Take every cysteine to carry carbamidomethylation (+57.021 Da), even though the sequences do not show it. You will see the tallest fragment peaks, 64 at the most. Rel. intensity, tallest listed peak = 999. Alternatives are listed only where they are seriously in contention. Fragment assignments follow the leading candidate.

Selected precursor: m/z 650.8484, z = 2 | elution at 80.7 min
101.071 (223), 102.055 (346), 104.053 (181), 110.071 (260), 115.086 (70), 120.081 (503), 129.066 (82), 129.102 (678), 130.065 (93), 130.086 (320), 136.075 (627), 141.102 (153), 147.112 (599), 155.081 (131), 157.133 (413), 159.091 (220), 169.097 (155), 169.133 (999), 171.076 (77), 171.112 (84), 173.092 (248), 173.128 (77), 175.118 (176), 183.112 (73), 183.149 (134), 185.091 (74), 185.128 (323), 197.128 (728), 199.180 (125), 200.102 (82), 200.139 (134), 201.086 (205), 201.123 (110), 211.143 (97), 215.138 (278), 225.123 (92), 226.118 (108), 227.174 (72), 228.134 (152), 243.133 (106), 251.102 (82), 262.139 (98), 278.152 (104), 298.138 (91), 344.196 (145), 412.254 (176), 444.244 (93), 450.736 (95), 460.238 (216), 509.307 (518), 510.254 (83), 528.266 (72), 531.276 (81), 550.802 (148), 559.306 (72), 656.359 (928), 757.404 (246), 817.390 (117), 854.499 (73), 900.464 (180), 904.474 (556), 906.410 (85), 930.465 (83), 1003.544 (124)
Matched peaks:
* 656.359 = y6
* 129.102 = y1-H2O
* 147.112 = y1
* 904.474 = y8
* 120.081 = immonium F
* 102.055 = immonium E
* 130.086 = y1-NH3
* 173.092 = a2
* 757.404 = y7
* 201.086 = b2
* 550.802 = y10^2
* 344.196 = int(PVF)
* 1003.544 = y9
* 262.139 = y2
* 444.244 = y4-H2O
* 298.138 = b3
* 510.254 = int(PPSID)
* 559.306 = y5
ID: AEPVFTPPSIDK
Estimated confidence: 0.90
Calculated mass: 1299.6711 Da | Error: +8.6 ppm | Bonds covered: 8 of 11 | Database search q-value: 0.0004 | Source protein: Echinoderm microtubule-associated protein-like 4 (LOC115597163, A0A671XXX1) | Residues: 908-919 | Measured neutral mass: 1299.682 Da | Order not shown by the fragments: A1-E2, P8-I10

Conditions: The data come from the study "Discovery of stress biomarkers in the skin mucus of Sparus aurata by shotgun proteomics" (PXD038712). The sample is from Sparus aurata. Sample conditions: material: skin mucus; treatment: hypoxia. enzyme=trypsin. Instrument used: Q Exactive.